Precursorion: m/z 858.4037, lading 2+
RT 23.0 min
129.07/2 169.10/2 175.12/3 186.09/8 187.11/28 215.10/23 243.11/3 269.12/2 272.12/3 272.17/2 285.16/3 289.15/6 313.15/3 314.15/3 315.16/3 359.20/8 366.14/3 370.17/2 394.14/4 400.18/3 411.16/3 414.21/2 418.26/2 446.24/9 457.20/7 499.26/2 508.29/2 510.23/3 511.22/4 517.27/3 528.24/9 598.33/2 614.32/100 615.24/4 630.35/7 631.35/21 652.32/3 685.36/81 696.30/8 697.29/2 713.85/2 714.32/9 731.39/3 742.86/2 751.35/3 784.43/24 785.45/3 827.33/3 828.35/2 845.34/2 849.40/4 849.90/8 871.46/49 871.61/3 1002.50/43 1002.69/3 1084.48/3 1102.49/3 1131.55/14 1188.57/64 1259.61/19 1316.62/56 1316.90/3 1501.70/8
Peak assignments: 614.32 -> y6, 685.36 -> y7, 1188.57 -> y12, 1316.62 -> y14, 871.46 -> y9, 1002.50 -> y10, 187.11 -> a2, 784.43 -> y8, 215.10 -> b2, 1259.61 -> y13, 1131.55 -> y11, 714.32 -> b8, 528.24 -> b6, 446.24 -> y4, 359.20 -> y3, 849.90 -> p-NH3^2+, 186.09 -> internal GQ, 696.30 -> b8-H2O, 1501.70 -> y16, 457.20 -> b5, 849.40 -> p-H2O^2+, 511.22 -> b6-NH3, 510.23 -> b6-H2O, 1102.49 -> b12, 517.27 -> y5, 243.11 -> internal GQG, 400.18 -> b4, 1084.48 -> b12-H2O, 827.33 -> b9-H2O, 285.16 -> internal VGQ, 272.12 -> b3, 751.35 -> y16^2+, 314.15 -> internal GQGA, 272.17 -> y2, 697.29 -> b8-NH3, 845.34 -> b9, 499.26 -> y5-H2O, 742.86 -> y16-NH3^2+, 713.85 -> y15-H2O^2+, 129.07 -> internal GA, 169.10 -> internal AP
Proposed sequence: DVGQGAGEMSVAPASSRP
Match probability: 0.99
Molecular formula: C69H114N22O27S
Intensity explained: 88%
Backbone bonds with an ion: 15 of 17
From protein: PCI domain-containing protein (NEZAVI_LOCUS8331, A0A9P0HB69)
Protein positions: 466-483
Species: Nezara viridula

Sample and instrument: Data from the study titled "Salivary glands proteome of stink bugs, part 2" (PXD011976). Species sampled: Nezara viridula. Sample details: material: salivary glands; sex and stage: mature female; extract: soluble protein extract, trypsin digest. Proteolysis was carried out with trypsin. Acquired on Q Exactive Plus.